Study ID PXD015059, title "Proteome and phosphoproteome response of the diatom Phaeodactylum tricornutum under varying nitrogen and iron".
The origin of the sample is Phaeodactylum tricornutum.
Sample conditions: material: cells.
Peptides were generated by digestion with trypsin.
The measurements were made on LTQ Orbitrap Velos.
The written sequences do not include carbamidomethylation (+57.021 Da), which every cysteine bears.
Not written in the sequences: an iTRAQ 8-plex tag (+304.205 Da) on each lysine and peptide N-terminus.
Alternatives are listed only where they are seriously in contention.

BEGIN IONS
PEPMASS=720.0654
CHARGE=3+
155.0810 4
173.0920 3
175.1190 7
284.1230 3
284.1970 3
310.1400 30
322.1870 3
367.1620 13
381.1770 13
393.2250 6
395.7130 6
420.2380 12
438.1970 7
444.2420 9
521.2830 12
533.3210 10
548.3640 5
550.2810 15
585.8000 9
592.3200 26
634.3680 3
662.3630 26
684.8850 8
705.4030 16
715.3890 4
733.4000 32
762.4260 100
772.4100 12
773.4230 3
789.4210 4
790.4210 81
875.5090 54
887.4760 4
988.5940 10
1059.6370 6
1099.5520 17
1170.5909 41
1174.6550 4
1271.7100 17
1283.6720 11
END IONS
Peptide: DLEAGPPDAILGIAQAFR
Confidence in the match: 99%
Modified residues: only the fixed ones
Molecular formula: C90[13C]7H156N25[15N]O29
Mass error: +0.3 ppm
Cleavages seen: 17 of 17
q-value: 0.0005
Protein: aspartate transaminase (AAT_1, B7G9Y7)
Organism: Phaeodactylum tricornutum
Order not fixed by the main ion series: none
Peak assignments: 155.08 = int(GP) | 175.12 = y1 | 284.12 = int(PDA) | 284.20 = int(ILG) | 310.14 = int(PPD) | 322.19 = y2 | 367.16 = int(GPPD) | 381.18 = int(PPDA) | 393.23 = y3 | 420.24 = b1 | 521.28 = y4 | 533.32 = b2 | 592.32 = y5 | 634.37 = a3 | 662.36 = b3 | 684.89 = y13^2 | 705.40 = y6 | 715.39 = b4-H2O | 733.40 = b4 | 762.43 = y7 | 772.41 = b5-H2O | 790.42 = b5 | 875.51 = y8 | 887.48 = b6 | 988.59 = y9 | 1059.64 = y10 | 1099.55 = b8 | 1170.59 = b9 | 1174.66 = y11 | 1271.71 = y12 | 1283.67 = b10